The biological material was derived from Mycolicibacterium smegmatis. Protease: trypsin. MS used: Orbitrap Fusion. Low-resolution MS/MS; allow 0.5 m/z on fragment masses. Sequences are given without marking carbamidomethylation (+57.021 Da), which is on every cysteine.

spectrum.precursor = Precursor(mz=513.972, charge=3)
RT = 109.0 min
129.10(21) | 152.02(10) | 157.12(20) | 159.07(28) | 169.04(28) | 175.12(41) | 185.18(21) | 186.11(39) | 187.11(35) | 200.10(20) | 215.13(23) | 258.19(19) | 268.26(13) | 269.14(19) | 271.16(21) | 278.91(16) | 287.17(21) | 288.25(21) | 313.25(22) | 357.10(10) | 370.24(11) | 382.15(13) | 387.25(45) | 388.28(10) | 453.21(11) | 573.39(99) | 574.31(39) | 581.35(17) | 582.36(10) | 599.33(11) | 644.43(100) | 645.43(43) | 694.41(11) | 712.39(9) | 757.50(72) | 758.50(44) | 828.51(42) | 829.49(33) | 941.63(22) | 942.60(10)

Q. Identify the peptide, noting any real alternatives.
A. GQTLAQLALAWVLR
Probability correct: 99%

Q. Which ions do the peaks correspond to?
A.
175.12: y_1
288.25: y_2
387.25: y_3
573.39: y_4
644.43: y_5
757.50: y_6
828.51: y_7
941.63: y_8
186.11: b_2
287.17: b_3
599.33: b_6
712.39: b_7
357.10: b_7++
157.12: y_1-H2O
271.16: y_2-NH3
370.24: y_3-NH3
169.04: b_2-NH3
269.14: b_3-H2O
382.15: b_4-H2O
453.21: b_5-H2O
581.35: b_6-H2O
694.41: b_7-H2O
159.07: Imm-W
388.28: y_3 13C
574.31: y_4 13C
645.43: y_5 13C
758.50: y_6 13C
942.60: y_8 13C

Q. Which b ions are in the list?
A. b2, b3, b6 and b7.